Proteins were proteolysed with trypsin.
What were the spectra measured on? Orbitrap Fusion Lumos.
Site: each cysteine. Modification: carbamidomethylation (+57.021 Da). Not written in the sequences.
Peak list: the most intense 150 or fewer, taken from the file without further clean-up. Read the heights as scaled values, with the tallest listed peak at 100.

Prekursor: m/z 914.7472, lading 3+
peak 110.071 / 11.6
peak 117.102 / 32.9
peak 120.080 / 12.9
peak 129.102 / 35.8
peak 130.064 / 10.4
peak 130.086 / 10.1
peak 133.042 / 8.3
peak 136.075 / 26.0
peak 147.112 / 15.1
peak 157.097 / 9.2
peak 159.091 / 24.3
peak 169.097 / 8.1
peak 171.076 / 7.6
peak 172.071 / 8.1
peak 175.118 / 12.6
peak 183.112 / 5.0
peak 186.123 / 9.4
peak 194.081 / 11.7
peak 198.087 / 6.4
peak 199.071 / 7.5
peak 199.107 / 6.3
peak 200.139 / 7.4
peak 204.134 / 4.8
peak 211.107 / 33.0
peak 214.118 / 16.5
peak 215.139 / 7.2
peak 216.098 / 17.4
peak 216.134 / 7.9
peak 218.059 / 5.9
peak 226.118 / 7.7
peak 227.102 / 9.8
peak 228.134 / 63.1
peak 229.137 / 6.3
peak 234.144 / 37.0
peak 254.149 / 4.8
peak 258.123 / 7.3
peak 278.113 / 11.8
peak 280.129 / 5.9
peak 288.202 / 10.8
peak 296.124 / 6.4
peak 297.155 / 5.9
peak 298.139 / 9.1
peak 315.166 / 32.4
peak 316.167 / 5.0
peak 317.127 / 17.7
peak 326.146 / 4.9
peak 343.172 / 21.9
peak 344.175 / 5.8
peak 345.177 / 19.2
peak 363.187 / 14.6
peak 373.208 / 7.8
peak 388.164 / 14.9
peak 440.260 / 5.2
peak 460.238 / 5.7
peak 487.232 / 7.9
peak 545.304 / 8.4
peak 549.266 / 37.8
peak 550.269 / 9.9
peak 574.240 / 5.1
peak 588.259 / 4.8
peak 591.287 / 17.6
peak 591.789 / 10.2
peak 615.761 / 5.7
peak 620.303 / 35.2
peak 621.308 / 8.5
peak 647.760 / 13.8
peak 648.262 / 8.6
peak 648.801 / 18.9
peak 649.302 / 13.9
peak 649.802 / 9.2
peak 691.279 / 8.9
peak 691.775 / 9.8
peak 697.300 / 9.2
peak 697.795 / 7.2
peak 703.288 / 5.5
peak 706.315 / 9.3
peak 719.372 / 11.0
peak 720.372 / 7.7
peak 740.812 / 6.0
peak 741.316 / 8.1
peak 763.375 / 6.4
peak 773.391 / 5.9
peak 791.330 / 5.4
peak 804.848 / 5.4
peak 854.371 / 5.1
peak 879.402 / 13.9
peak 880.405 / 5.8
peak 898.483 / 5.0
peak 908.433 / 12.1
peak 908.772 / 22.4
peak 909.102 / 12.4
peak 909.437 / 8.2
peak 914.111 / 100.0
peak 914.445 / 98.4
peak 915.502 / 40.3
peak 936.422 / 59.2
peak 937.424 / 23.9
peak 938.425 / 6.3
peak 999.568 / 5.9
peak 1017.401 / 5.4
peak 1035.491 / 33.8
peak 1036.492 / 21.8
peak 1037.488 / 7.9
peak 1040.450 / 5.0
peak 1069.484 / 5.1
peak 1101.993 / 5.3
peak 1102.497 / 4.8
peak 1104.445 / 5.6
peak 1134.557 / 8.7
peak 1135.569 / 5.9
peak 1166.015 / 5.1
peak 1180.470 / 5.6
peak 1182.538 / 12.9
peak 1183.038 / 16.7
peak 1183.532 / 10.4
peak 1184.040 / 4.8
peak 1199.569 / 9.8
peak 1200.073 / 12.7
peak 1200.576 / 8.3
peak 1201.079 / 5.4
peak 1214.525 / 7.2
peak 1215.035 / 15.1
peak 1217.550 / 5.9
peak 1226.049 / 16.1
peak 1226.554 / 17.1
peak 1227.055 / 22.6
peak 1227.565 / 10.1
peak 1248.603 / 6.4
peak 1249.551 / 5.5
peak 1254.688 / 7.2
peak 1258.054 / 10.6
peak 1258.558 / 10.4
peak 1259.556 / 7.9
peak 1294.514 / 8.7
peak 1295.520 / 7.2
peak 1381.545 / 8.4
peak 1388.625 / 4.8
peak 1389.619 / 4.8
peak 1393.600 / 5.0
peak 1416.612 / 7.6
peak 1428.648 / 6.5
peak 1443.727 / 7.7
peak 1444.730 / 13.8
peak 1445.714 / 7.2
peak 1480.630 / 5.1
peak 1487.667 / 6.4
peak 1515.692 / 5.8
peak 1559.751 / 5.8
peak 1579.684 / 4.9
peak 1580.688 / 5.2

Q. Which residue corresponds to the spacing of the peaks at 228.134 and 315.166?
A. Gap 87.032: serine (S), residue mass 87.032.

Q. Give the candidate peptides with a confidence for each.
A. VQSPEGM[+15.9949]DREWYNVVGCVAWESK - secure

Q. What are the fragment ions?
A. 147.112 = y1, 234.144 = y2, 363.187 = y3, 549.266 = y4, 620.303 = y5, 719.372 = y6, 879.402 = y7, 936.422 = y8, 1035.491 = y9, 1134.557 = y10, 1248.603 = y11, 1166.015 = y19(2+), 1214.525 = y20(2+), 1258.054 = y21(2+), 228.134 = b2, 315.166 = b3, 854.371 = b14(2+), 129.102 = y1-18, 130.086 = y1-17, 216.134 = y2-18, 345.177 = y3-18, 1182.538 = y20-64(2+), 1226.049 = y21-64(2+), 211.107 = b2-17, 297.155 = b3-18, 298.139 = b3-17, 200.139 = a2, 157.097 = internal VG, 186.123 = internal NV-28, 198.087 = internal QS-18, 199.107 = internal PE-28, 214.118 = internal NV, 216.098 = internal QS, 218.059 = internal GC, 227.102 = internal PE, 258.123 = internal AW, 278.113 = internal YN, 317.127 = internal VGC, 388.164 = internal GCVA, 133.042 = imm. C(cam), 136.075 = imm. Y, 159.091 = imm. W, 229.137 = b2 isotope, 316.167 = b3 isotope, 550.269 = y4 isotope, 621.308 = y5 isotope, 720.372 = y6 isotope, 880.405 = y7 isotope, 937.424 = y8 isotope, 938.425 = y8 2nd isotope, 1036.492 = y9 isotope, 1037.488 = y9 2nd isotope, 1135.569 = y10 isotope, 1183.038 = y20-64(2+) isotope, 1183.532 = y20-64(2+) 2nd isotope, 1184.040 = y20-64(2+) 3rd isotope, 1215.035 = y20(2+) isotope, 1226.554 = y21-64(2+) isotope, 1227.055 = y21-64(2+) 2nd isotope, 1227.565 = y21-64(2+) 3rd isotope, 1258.558 = y21(2+) isotope
Likely interfering peptide: RADGSYIRFDDNACVLLNNAGELR, charge 3, m/z 913.78; its peaks: 175.118 = y1, 288.202 = y2, 343.172 = b3, 545.304 = y5, 763.375 = b7, 773.391 = y7, 1443.727 = y13